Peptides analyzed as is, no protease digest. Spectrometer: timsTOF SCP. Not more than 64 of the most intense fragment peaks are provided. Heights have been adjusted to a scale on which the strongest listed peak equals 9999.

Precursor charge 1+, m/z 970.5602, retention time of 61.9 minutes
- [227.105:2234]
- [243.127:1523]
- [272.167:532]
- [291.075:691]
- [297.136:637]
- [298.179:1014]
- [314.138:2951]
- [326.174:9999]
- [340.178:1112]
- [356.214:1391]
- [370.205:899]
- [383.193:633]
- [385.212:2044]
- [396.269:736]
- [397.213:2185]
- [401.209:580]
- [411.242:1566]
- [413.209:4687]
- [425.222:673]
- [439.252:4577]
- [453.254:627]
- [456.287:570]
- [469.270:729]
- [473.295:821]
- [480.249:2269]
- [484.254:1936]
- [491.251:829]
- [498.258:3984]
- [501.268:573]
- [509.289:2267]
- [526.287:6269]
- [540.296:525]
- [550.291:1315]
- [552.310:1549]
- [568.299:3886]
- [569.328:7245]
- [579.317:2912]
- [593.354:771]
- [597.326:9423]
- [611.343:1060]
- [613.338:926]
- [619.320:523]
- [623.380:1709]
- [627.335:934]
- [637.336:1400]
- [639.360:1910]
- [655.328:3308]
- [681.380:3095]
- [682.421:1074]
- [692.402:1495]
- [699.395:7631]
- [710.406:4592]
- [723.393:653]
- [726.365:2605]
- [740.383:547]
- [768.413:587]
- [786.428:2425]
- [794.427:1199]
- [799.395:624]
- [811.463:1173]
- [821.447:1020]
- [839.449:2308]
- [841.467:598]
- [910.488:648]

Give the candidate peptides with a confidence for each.
ALSPEVLEL
Estimated probability: 99%

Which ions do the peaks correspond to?
b3 = 272.167; internal LSP = 298.179; internal SPE = 314.138; internal PEV = 326.174; y3-H2O = 356.214; internal SPEV = 413.209; internal PEVL = 439.252; y4 = 473.295; b5-H2O = 480.249; b5 = 498.258; internal PEVLE = 568.299; a6 = 569.328; b6-H2O = 579.317; b6 = 597.326; y6-H2O = 681.380; a7 = 682.421; b7-H2O = 692.402; y6 = 699.395; b7 = 710.406; y7-H2O = 768.413; y7 = 786.428; a8 = 811.463; b8-H2O = 821.447; b8 = 839.449